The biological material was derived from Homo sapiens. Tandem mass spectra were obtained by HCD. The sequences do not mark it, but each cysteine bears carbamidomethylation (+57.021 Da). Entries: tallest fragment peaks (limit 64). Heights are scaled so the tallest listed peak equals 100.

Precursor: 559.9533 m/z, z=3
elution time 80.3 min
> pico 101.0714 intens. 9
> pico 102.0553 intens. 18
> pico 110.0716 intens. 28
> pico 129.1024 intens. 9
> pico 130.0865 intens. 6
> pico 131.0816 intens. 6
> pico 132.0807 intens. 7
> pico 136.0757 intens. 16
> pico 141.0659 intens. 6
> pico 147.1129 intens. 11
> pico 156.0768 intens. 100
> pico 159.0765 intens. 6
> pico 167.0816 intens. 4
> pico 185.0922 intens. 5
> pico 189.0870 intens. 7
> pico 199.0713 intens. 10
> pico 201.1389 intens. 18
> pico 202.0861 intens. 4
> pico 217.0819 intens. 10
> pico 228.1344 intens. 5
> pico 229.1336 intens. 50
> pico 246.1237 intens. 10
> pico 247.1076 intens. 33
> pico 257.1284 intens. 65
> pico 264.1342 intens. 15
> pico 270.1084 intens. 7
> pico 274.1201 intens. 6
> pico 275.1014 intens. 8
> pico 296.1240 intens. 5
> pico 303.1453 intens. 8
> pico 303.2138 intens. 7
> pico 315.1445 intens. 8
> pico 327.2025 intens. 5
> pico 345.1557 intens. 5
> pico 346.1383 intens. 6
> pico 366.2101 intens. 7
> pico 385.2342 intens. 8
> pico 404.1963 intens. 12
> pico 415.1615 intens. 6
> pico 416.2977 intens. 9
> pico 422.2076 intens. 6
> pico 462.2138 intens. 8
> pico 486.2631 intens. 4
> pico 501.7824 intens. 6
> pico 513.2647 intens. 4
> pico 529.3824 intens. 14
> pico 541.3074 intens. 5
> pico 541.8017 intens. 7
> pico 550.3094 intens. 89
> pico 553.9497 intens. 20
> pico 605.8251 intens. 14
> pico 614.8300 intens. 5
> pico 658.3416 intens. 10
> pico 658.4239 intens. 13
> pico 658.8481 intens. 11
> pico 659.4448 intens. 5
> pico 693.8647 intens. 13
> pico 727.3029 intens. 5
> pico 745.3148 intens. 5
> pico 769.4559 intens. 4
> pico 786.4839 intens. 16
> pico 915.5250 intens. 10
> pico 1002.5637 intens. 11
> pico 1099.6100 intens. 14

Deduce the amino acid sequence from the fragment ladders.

Neutral mass 1676.838 Da (precursor m/z 559.9533, 3+).

y ions in order from the C-terminus, measured from water plus a proton (19.018):
y1 147.1129: +128.0951 = K
y2 303.2138: +156.1009 = R
y3 416.2977: +113.0839 = L/I
y4 529.3824: +113.0847 = L/I
y5 658.4239: +129.0415 = E
y6 786.4839: +128.0600 = Q
y7 915.5250: +129.0411 = E
y8 1002.5637: +87.0387 = S
y9 1099.6100: +97.0463 = P
What is left from the last y ion to MH+: 578.24 = an open gap

The steps fix [gap 578.24]PSEQELLRK, where a mass stands for residues that they leave open. Mass does not tell L from I, so L stands for either.

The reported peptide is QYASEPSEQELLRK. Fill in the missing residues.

The gap of 578.24 is QYASE, calculated 578.234.
Calculated mass 1676.837 Da; observed 1676.838 Da.

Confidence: 99%
Peak annotations: 101.0714 [a1], 102.0553 [imm E], 129.1024 [y1-H2O], 130.0865 [y1-NH3], 131.0816 [AS-CO internal], 136.0757 [imm Y], 141.0659 [AS-H2O internal], 147.1129 [y1], 159.0765 [AS internal], 167.0816 [PS-H2O internal], 185.0922 [PS internal], 189.0870 [SE-CO internal], 199.0713 [SE-H2O internal], 217.0819 [SE internal], 264.1342 [a2], 274.1201 [b2-H2O], 275.1014 [b2-NH3], 303.2138 [y2], 345.1557 [b3-H2O], 346.1383 [b3-NH3], 385.2342 [y6-NH3(2+)], 416.2977 [y3], 501.7824 [y8(2+)], 529.3824 [y4], 541.3074 [y9-H2O(2+)], 550.3094 [y9(2+)], 553.9497 [parent-H2O(3+)], 605.8251 [y10-H2O(2+)], 614.8300 [y10(2+)], 658.3416 [y11(2+)], 658.4239 [y5], 658.8481 [y11(2+) 13C], 693.8647 [y12(2+)], 745.3148 [b7-H2O], 769.4559 [y6-NH3], 786.4839 [y6], 915.5250 [y7], 1002.5637 [y8], 1099.6100 [y9]